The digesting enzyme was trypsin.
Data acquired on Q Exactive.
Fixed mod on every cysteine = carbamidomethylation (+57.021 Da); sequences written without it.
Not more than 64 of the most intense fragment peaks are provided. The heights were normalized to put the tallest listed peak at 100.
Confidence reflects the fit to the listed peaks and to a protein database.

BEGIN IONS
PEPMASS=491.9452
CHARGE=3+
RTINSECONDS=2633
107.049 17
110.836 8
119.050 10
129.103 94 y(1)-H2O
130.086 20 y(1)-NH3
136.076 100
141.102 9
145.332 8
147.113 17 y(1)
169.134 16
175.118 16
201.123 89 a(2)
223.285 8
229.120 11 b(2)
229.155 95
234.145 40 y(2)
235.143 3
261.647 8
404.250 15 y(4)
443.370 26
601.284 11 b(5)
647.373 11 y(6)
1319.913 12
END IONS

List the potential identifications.
DLEKDLIDKGISK
Assignment confidence: 99%
Alternatives: none close

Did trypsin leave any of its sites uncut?
2; cleavage was missed after K4 and K9.

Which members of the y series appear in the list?
y1, y2, y4 and y6.

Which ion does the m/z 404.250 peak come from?
The ion observed at m/z 404.250 is y(4). It represents the last 4 residues (GISK), charge 1+.

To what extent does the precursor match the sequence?
Calculated m/z: 491.9435; error: +3.5 ppm.